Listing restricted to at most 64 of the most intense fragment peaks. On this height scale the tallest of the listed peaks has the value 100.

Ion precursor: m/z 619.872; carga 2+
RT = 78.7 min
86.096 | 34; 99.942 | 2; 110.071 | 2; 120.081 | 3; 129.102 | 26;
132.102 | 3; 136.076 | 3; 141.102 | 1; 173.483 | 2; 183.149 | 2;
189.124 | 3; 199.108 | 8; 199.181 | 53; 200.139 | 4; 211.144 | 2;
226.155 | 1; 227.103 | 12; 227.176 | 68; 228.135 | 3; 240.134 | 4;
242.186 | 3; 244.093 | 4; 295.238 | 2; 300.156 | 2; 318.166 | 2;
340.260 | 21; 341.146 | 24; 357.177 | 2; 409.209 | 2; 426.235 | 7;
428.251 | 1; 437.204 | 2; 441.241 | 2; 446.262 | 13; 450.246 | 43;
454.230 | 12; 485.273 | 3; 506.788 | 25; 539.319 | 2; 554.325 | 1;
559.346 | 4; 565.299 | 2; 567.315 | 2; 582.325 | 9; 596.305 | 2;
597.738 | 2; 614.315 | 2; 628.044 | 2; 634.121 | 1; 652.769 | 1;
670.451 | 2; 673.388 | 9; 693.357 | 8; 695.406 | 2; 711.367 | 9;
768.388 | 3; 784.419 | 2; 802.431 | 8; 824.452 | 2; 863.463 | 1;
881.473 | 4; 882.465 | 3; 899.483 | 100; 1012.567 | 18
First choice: LLLPENLKEGL [confident]
Modifications: none; Chemical formula: C57H99N13O17; Calculated monoisotopic mass: 1237.7282 Da; Bonds covered: 9 of 10; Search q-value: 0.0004; Species: Homo sapiens; Precursor neutral mass: 1237.729 Da
Peaks accounted for: 899.483 (y8+); 227.176 (b2+); 199.181 (a2+); 450.246 (y8++); 86.096 (imm. L/I); 506.788 (y9++); 341.146 (internal-PEN); 340.260 (b3+); 1012.567 (y9+); 446.262 (y4+); 227.103 (internal-PE); 454.230 (internal-LPEN); 711.367 (internal-PENLKE); 582.325 (internal-PENLK); 673.388 (y6+); 199.108 (internal-PE-CO); 802.431 (y7+); 881.473 (y8-H2O+); 200.139 (internal-NL-CO); 559.346 (y5+); 244.093 (internal-EN); 882.465 (y8-NH3+); 485.273 (internal-ENLK); 189.124 (y2+); 242.186 (internal-LK); 228.135 (internal-NL); 132.102 (y1+); 784.419 (y7-H2O+); 300.156 (y3-H2O+); 183.149 (internal-LP-CO); 357.177 (internal-ENL); 441.241 (y8-H2O++); 211.144 (internal-LP); 318.166 (y3+); 554.325 (b10++); 428.251 (y4-H2O+)

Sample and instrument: The analysed material came from Homo sapiens. The sample: run type: fraction series; strain: SK-N-MC expressing HLA-A*02:01; material: cells; health: Ewing sarcoma; treatment: interferon gamma; dose: 100 IU/mL; time: 24 h; extract: HLA class I peptides (bb7.2 immunoprecipitation); fraction: 8. Prep note: protease digestion skipped. Acquisition: HCD on Orbitrap Fusion.